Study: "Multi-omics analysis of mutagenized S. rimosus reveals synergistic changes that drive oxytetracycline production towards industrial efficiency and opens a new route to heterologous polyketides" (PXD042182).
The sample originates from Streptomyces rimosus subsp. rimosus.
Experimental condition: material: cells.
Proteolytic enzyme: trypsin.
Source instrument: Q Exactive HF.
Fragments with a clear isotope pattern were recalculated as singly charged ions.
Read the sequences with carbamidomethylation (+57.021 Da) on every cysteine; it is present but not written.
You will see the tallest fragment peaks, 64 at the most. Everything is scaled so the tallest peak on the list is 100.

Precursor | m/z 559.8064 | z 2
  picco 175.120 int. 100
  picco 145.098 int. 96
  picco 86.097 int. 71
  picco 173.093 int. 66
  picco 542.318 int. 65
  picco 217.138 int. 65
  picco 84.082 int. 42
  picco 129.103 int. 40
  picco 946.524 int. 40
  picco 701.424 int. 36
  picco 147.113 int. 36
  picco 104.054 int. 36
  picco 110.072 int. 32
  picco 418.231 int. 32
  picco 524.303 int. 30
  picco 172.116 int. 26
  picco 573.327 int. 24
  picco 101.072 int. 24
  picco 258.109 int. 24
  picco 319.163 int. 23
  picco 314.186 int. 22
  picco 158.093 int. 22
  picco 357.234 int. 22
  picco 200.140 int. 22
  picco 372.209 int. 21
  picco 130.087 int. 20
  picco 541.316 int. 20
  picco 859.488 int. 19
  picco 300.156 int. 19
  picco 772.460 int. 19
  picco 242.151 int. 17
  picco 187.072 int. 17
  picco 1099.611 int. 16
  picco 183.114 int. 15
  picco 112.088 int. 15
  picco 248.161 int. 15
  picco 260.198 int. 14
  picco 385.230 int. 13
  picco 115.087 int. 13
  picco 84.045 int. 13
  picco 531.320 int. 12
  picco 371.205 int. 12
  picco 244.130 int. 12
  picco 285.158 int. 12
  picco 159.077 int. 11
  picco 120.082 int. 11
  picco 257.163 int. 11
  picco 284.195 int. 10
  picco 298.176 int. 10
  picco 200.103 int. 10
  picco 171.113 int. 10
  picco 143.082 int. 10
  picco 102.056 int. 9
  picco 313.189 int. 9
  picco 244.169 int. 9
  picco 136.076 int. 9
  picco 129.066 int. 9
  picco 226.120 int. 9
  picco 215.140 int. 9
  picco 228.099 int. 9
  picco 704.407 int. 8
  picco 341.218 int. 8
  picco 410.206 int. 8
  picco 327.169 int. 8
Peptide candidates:
1. TASSAGLIVGDK - 99%
Formula: C47H83N13O18
Calculated mass: 1117.5979 Da
Matched intensity: 39%
Bond coverage: 8 of 11
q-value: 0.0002
From protein: D-alanyl-D-alanine carboxypeptidase (SRIMR7_00835, A0ABY3YSP0)
Organism: Streptomyces rimosus
Fragment assignments: 84.082: Imm-K-NH3; 86.097: Imm-L/I; 129.103: y1-H2O; 130.087: y1-NH3; 145.098: a2; 147.113: y1; 173.093: b2; 242.151: internal AGL; 244.130: y2-H2O; 319.163: y3; 418.231: y4; 531.320: y5; 701.424: y7; 772.460: y8; 859.488: y9; 946.524: y10